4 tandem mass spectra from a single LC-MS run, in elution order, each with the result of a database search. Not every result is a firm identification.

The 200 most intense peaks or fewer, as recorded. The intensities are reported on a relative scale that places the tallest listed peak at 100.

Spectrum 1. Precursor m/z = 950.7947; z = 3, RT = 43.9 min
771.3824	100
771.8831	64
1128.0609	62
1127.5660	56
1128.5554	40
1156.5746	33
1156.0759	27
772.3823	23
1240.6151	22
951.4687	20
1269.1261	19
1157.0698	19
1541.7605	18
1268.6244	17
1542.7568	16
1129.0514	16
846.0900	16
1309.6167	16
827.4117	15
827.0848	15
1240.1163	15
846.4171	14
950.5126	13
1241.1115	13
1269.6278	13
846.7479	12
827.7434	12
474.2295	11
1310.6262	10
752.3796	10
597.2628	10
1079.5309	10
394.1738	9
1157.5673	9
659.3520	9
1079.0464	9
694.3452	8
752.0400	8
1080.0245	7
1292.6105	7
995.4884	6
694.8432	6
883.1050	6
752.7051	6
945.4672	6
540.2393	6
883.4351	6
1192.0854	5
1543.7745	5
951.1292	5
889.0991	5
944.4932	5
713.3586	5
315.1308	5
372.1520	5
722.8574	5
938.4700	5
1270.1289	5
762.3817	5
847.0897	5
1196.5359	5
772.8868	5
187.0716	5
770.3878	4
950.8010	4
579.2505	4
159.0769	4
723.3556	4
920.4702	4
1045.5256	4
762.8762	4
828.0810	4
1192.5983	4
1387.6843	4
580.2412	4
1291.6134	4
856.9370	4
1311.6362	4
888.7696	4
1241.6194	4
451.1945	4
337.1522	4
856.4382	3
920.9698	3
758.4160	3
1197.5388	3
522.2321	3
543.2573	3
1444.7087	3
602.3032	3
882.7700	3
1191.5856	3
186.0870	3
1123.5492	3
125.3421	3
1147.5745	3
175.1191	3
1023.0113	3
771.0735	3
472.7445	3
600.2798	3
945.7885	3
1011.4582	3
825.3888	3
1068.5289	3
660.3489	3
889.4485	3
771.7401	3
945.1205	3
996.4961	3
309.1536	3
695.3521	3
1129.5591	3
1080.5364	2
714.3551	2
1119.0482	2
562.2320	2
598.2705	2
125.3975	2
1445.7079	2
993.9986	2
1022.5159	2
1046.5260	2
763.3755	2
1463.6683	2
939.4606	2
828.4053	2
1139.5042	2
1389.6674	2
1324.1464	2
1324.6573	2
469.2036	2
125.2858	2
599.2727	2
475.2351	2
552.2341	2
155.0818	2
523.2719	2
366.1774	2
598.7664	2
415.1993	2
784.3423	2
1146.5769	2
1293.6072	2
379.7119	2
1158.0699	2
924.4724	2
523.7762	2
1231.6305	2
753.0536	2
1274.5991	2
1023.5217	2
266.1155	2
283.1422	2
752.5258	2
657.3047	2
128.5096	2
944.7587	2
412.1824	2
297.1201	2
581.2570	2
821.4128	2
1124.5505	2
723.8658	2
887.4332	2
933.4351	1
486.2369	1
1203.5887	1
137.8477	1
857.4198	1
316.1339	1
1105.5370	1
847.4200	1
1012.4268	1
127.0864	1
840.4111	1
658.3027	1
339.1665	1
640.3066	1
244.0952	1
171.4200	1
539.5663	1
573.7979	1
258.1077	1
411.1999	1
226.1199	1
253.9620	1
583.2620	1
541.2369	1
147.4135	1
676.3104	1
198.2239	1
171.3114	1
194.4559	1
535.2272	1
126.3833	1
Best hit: GEQGPAGPP[+15.9949]GFQGLPGPSGTTGEVGKP[+15.9949]GER
P(correct): 0.75
Runners-up: none of these (prob. 0.25)
Assignments:
- 771.3824: y16++
- 771.8831: y16++ iso1
- 1128.0609: y23++ iso1
- 1127.5660: y23++
- 1128.5554: y23++ iso2
- 1156.5746: y24++ iso1
- 1156.0759: y24++
- 772.3823: y16++ iso2
- 1240.6151: y26++ iso1
- 1269.1261: y27++ iso1
- 1157.0698: y24++ iso2
- 1541.7605: y16
- 1268.6244: y27++
- 1542.7568: y16 iso1
- 1129.0514: y23++ iso3
- 846.0900: y27+++
- 1309.6167: b14
- 1240.1163: y26++
- 846.4171: y27+++ iso1
- 1241.1115: y26++ iso2
- 1269.6278: y27++ iso2
- 846.7479: y27+++ iso2
- 474.2295: y4
- 1310.6262: b14 iso1
- 597.2628: b7
- 1157.5673: y24++ iso3
- 659.3520: y6
- 1079.0464: y22++
- 694.3452: y14++
- 1292.6105: b14-NH3
- 694.8432: y14++ iso1
- 540.2393: b6
- 1192.0854: y25++ iso1
- 951.1292: precursor+++ iso1
- 889.0991: y28+++ iso1
- 944.4932: y9
- 315.1308: b3
- 372.1520: b4
- 722.8574: y15++
- 1270.1289: y27++ iso3
- 762.3817: y16-H2O++
- 847.0897: y27+++ iso3
- 1196.5359: b13
- 772.8868: y16++ iso3
- 187.0716: b2
- 950.8010: precursor+++
- 579.2505: b7-H2O
- 159.0769: a2
- 723.3556: y15++ iso1
- 920.4702: y19++
- 1045.5256: y10
- 1387.6843: y14
- 580.2412: b7-NH3
- 1291.6134: b14-H2O
- 856.9370: y18++ iso1
- 1311.6362: b14 iso2
- 888.7696: y28+++
- 1241.6194: y26++ iso3
- 451.1945: b5-H2O
- 856.4382: y18++
- 920.9698: y19++ iso1
- 758.4160: y7
- 1197.5388: b13 iso1
- 522.2321: b6-H2O
- 543.2573: internal PP[+15.9949]GFQ
- 1444.7087: y15
- 602.3032: y12++
- 1191.5856: y25++
- 186.0870: internal QG
- 175.1191: y1
- 1023.0113: y21++ iso1
- 472.7445: y9++
- 600.2798: internal PP[+15.9949]GFQG
- 1011.4582: b11
- 945.1205: precursor-NH3+++
- 1119.0482: y23-NH3++
- 598.2705: b7 iso1
- 1445.7079: y15 iso1
- 993.9986: y20++
- 1022.5159: y21++
- 1046.5260: y10 iso1
- 1139.5042: b12
- 1324.1464: y28-NH3++
- 1324.6573: y28-NH3++ iso1
- 469.2036: b5
- 475.2351: y4 iso1
- 155.0818: internal GP
- 523.2719: y10++
- 415.1993: internal PP[+15.9949]GF
- 1146.5769: y11
- 1293.6072: b14-NH3 iso1
- 379.7119: y7++
- 523.7762: y10++ iso1
- 1023.5217: y21++ iso2
- 283.1422: internal QGP
- 412.1824: internal EQGP
- 297.1201: b3-H2O
- 1203.5887: y12
- 316.1339: b3 iso1
- 127.0864: internal GP-CO
- 339.1665: internal AGPP[+15.9949]
- 573.7979: y11++
- 258.1077: internal EQ
- 226.1199: internal GPA
- 676.3104: b8-H2O

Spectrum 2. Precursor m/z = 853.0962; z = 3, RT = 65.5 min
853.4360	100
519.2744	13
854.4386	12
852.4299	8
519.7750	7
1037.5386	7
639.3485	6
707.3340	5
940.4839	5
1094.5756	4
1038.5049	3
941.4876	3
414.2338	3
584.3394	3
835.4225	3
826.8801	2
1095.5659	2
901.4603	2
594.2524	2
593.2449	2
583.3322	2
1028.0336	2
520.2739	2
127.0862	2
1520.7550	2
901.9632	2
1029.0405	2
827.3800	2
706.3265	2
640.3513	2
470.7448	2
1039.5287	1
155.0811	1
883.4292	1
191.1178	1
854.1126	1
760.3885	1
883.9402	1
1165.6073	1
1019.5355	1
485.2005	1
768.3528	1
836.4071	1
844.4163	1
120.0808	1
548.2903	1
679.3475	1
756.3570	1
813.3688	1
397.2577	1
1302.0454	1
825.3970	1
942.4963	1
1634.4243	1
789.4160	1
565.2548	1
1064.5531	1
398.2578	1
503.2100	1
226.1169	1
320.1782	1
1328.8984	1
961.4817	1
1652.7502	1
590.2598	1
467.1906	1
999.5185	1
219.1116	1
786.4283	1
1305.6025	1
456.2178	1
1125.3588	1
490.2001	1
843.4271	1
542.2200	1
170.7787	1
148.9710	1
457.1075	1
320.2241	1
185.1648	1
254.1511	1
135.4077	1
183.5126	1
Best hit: GSDGSVGPVGPAGPIGSAGPPGFPGAP[+15.9949]GPK
P(correct): 0.35
Runners-up: none of these (prob. 0.65)
Assignments:
- 519.2744: y11++
- 519.7750: y11++ iso1
- 1037.5386: y11
- 639.3485: y7
- 940.4839: y10
- 1094.5756: y12
- 1038.5049: b13
- 941.4876: y10 iso1
- 414.2338: y4
- 901.4603: y21++
- 1028.0336: y24++
- 520.2739: y11++ iso2
- 127.0862: internal GP-CO
- 1520.7550: b19
- 901.9632: y21++ iso1
- 640.3513: y7 iso1
- 470.7448: y10++
- 155.0811: internal GP
- 760.3885: y17++
- 1165.6073: y13
- 1019.5355: y24-NH3++
- 485.2005: b6-H2O
- 120.0808: Imm-F
- 756.3570: b9
- 813.3688: b10
- 942.4963: y10 iso2
- 503.2100: b6
- 226.1169: internal GPA
- 320.1782: y7++
- 999.5185: y23++
- 786.4283: y8
- 843.4271: y9
- 542.2200: b7-H2O
- 254.1511: internal VGP

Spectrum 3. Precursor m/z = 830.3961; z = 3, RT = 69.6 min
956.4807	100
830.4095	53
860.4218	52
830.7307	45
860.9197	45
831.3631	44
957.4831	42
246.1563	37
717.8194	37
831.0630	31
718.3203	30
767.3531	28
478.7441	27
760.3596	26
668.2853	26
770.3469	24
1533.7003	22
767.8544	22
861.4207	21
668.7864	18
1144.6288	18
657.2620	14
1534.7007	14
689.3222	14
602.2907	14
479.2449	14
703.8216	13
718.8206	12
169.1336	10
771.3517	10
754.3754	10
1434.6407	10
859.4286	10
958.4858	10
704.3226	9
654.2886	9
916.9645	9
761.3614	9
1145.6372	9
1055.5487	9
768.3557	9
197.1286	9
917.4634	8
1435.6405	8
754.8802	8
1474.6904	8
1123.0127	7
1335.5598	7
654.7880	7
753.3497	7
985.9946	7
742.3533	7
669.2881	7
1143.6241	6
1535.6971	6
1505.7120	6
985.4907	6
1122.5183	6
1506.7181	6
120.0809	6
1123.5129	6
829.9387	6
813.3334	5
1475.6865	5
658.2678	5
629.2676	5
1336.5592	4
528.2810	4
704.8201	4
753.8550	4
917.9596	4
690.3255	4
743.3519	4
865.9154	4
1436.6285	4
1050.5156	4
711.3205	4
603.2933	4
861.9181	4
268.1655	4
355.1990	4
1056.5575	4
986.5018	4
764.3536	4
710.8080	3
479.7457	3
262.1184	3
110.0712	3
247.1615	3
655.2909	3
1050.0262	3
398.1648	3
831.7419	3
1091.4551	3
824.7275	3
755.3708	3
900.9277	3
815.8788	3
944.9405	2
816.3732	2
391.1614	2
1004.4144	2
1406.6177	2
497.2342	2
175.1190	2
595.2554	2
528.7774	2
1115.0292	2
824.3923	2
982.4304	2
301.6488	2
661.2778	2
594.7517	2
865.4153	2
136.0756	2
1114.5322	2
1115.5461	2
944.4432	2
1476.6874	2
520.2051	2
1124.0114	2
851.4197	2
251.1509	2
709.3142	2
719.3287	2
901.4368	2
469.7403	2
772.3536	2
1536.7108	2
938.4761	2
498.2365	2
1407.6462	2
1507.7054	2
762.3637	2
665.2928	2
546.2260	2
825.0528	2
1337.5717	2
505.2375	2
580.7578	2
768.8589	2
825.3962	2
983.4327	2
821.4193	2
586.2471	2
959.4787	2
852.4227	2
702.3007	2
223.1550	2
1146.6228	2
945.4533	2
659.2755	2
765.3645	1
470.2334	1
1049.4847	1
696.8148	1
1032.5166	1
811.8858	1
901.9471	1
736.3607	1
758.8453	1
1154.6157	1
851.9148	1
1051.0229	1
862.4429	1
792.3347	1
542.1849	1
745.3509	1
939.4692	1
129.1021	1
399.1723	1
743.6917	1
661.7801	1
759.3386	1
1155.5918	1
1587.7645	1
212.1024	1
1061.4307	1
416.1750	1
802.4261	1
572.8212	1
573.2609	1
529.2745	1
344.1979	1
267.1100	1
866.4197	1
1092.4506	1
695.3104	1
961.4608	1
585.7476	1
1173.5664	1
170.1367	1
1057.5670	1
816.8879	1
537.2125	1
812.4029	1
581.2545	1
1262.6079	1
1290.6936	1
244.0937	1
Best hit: FNEEHIPDSPFVVPVASPSGDAR + a sodium ion in place of a proton (+21.982 Da) (site open)
P(correct): 0.90
Assignments:
- 956.4807: y10
- 860.4218: y17++
- 860.9197: y17++ iso1
- 957.4831: y10 iso1
- 246.1563: y2
- 717.8194: b12++
- 718.3203: b12++ iso1
- 767.3531: b13++
- 478.7441: y10++
- 760.3596: y8
- 668.2853: b11++
- 770.3469: b6
- 1533.7003: b13
- 767.8544: b13++ iso1
- 861.4207: y17++ iso2
- 668.7864: b11++ iso1
- 657.2620: b5
- 1534.7007: b13 iso1
- 689.3222: y7
- 602.2907: y6
- 479.2449: y10++ iso1
- 718.8206: b12++ iso2
- 169.1336: internal VP-CO
- 771.3517: b6 iso1
- 1434.6407: b12
- 859.4286: y9
- 958.4858: y10 iso2
- 916.9645: y18++
- 761.3614: y8 iso1
- 1055.5487: y11
- 768.3557: b13++ iso2
- 197.1286: internal VP
- 917.4634: y18++ iso1
- 1435.6405: b12 iso1
- 1123.0127: b21++ iso1
- 1335.5598: b11
- 985.9946: y19++ iso1
- 742.3533: y8-H2O
- 669.2881: b11++ iso2
- 1535.6971: b13 iso2
- 1505.7120: a13
- 985.4907: y19++
- 1122.5183: b21++
- 1506.7181: a13 iso1
- 120.0809: Imm-F
- 1123.5129: b21++ iso2
- 658.2678: b5 iso1
- 629.2676: a5
- 1336.5592: b11 iso1
- 528.2810: y11++
- 917.9596: y18++ iso2
- 690.3255: y7 iso1
- 743.3519: y8-H2O iso1
- 865.9154: b15++ iso1
- 603.2933: y6 iso1
- 861.9181: y17++ iso3
- 268.1655: internal PVA
- 355.1990: internal PVAS
- 1056.5575: y11 iso1
- 986.5018: y19++ iso2
- 479.7457: y10++ iso2
- 262.1184: b2
- 110.0712: Imm-H
- 247.1615: y2 iso1
- 824.7275: precursor-H2O+++ iso1
- 900.9277: b16++
- 815.8788: b14++
- 944.9405: b17++ iso1
- 816.3732: b14++ iso1
- 391.1614: b3
- 1004.4144: b8
- 175.1190: y1
- 595.2554: b10++ iso1
- 1115.0292: y21++ iso1
- 824.3923: precursor-H2O+++
- 301.6488: y6++
- 594.7517: b10++
- 865.4153: b15++
- 1114.5322: y21++
- 944.4432: b17++
- 520.2051: b4
- 1124.0114: b21++ iso3
- 851.4197: y17-H2O++
- 251.1509: internal HI
- 719.3287: b12++ iso3
- 901.4368: b16++ iso1
- 469.7403: y10-H2O++
- 772.3536: b6 iso2
- 1536.7108: b13 iso3
- 938.4761: y10-H2O
- 762.3637: y8 iso2
- 665.2928: internal PD[+21.9819]SPFV
- 546.2260: b9++
- 1337.5717: b11 iso2
- 505.2375: y5
- 768.8589: b13++ iso3
- 586.2471: b10-H2O++ iso1
- 852.4227: y17-H2O++ iso2
- 223.1550: internal HI-CO
- 659.2755: b5 iso2
- 470.2334: y10-NH3++
- 758.8453: b13-NH3++
- 1154.6157: y12
- 851.9148: y17-H2O++ iso1
- 344.1979: internal PFV
- 267.1100: internal EH
- 866.4197: b15++ iso2
- 585.7476: b10-H2O++
- 170.1367: internal VP-CO iso1
- 1057.5670: y11 iso2
- 244.0937: internal NE

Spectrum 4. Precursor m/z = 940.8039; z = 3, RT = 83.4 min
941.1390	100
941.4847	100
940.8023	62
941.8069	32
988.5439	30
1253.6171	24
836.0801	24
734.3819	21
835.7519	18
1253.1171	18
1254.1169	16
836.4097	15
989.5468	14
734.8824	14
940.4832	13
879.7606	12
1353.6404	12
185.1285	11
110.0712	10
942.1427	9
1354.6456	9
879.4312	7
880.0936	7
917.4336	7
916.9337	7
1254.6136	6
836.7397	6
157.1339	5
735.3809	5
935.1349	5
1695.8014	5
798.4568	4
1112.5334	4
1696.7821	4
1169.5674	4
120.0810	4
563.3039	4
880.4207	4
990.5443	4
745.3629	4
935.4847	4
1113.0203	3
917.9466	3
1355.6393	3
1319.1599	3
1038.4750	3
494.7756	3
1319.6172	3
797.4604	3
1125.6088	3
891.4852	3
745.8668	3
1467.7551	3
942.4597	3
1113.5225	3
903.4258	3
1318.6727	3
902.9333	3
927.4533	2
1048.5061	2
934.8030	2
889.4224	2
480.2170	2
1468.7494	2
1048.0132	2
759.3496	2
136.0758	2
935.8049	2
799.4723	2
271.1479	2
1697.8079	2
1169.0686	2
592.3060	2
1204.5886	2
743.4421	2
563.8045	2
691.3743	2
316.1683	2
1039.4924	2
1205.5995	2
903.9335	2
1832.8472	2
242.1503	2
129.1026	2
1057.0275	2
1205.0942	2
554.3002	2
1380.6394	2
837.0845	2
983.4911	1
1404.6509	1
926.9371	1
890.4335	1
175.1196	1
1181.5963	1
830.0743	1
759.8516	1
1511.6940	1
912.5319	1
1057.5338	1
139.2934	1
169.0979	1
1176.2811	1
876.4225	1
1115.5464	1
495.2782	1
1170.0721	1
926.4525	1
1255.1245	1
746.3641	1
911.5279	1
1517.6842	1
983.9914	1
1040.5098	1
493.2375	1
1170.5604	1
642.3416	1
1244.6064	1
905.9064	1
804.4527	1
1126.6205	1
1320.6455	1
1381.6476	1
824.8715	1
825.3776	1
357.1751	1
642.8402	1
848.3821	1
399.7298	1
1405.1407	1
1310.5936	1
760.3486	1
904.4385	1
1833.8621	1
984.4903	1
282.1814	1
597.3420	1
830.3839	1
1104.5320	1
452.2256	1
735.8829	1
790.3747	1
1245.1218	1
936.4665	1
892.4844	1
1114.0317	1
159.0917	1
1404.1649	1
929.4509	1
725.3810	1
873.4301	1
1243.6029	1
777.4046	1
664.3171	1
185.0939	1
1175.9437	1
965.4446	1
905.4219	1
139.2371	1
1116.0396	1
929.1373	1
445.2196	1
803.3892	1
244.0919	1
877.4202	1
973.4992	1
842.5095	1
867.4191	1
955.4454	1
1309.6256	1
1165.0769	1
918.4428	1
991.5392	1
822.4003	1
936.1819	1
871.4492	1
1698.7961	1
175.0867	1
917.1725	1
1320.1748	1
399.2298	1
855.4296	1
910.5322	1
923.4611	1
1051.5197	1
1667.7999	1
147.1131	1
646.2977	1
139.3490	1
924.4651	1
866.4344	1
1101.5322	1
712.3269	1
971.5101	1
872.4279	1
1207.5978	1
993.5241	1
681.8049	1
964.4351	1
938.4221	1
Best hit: ALMPALEELTFDPSSAHPSLVVSSSGR and a sodium ion in place of a proton (+21.982 Da), position not fixed by the fragments
P(correct): 0.90
Assignments:
- 941.1390: precursor+++ iso1
- 940.8023: precursor+++
- 988.5439: y10
- 1253.6171: y24++ iso1
- 836.0801: y24+++ iso1
- 734.3819: y15++
- 835.7519: y24+++
- 1253.1171: y24++
- 1254.1169: y24++ iso2
- 836.4097: y24+++ iso2
- 989.5468: y10 iso1
- 734.8824: y15++ iso1
- 879.7606: y25+++ iso1
- 1353.6404: b12
- 185.1285: b2
- 110.0712: Imm-H
- 1354.6456: b12 iso1
- 879.4312: y25+++
- 880.0936: y25+++ iso2
- 917.4336: b17++ iso1
- 916.9337: b17++
- 1254.6136: y24++ iso3
- 836.7397: y24+++ iso3
- 157.1339: a2
- 735.3809: y15++ iso2
- 935.1349: precursor-NH3+++
- 1695.8014: b16
- 1112.5334: y21++
- 1169.5674: y22++ iso1
- 120.0810: Imm-F
- 563.3039: y11++
- 880.4207: y25+++ iso3
- 990.5443: y10 iso2
- 1355.6393: b12 iso2
- 494.7756: y10++
- 1125.6088: y11
- 891.4852: y9
- 1467.7551: y15
- 1048.5061: y20++ iso1
- 934.8030: precursor-H2O+++
- 480.2170: internal PSSAH
- 1468.7494: y15 iso1
- 1048.0132: y20++
- 1169.0686: y22++
- 592.3060: y6
- 1204.5886: y23++
- 563.8045: y11++ iso1
- 691.3743: y7
- 316.1683: b3
- 1039.4924: y20-NH3++
- 1205.5995: y23++ iso2
- 1832.8472: b17
- 1205.0942: y23++ iso1
- 554.3002: y11-H2O++
- 983.4911: y19++
- 926.9371: y18++
- 175.1196: y1
- 169.0979: internal PA
- 876.4225: y17++
- 495.2782: y10++ iso1
- 1170.0721: y22++ iso2
- 983.9914: y19++ iso1
- 493.2375: y5
- 642.3416: y13++
- 1244.6064: y24-NH3++
- 804.4527: y8
- 1126.6205: y11 iso1
- 642.8402: y13++ iso1
- 1833.8621: b17 iso1
- 984.4903: y19++ iso2
- 282.1814: internal PAL
- 597.3420: b6
- 735.8829: y15++ iso3
- 892.4844: y9 iso1
- 725.3810: y15-H2O++
- 185.0939: internal PS
- 965.4446: b18++
- 867.4191: y17-H2O++
- 1309.6256: y25-H2O++
- 991.5392: y10 iso3
- 855.4296: b8
- 1667.7999: a16
- 971.5101: y10-NH3

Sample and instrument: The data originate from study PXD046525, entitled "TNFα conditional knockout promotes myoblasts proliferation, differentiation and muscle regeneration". Organism(s): Mus musculus. The study asks how loss of TNFα in muscle affects myoblast differentiation and which proteins in the TNFα pathway change. Primary myoblasts from floxed control and TNFα conditional knockout mice were differentiated for 2 days, and their nuclear and cytoplasmic proteins were profiled separately. Nuclear/cytoplasmic protein kit extraction, sonication, acetone precipitation, trypsin digestion, DTT/IAA; nanoLC (EASY-nLC 1200, 25 cm C18, 90 min gradient) on Orbitrap Exploris 480 with FAIMS (-45/-65 V), DDA top-25 HCD. Enzymatic digestion was performed using trypsin. The instrument in this experiment was Orbitrap Exploris 480; ions were fragmented by HCD.